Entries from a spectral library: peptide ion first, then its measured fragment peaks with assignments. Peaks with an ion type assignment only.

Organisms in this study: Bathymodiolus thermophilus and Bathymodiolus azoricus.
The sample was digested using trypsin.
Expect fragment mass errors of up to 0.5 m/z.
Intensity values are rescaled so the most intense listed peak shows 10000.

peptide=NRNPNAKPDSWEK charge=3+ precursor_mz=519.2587
381.07 Th / 1538 <y6^2>
385.21 Th / 2708 <b3>
386.22 Th / 385 <b3 M+1>
445.54 Th / 1054 <y7^2>
504.46 Th / 2747 <b9^2>
549.37 Th / 1631 <y4>
550.36 Th / 315 <y4 M+1>
586.72 Th / 1046 <y10^2>
596.36 Th / 1323 <b5>
597.39 Th / 323 <b5 M+1>
650.40 Th / 1200 <b6-NH3>
651.45 Th / 362 <b6-NH3 M+1>
664.36 Th / 700 <y5>
667.44 Th / 5684 <b6>
668.50 Th / 1384 <b6 M+1>
705.63 Th / 2200 <b12^2>
761.38 Th / 10000 <y6>
762.43 Th / 3401 <y6 M+1>
795.51 Th / 954 <b7>
960.59 Th / 300 <y8>
1074.68 Th / 254 <y9>
Probability correct: 0.99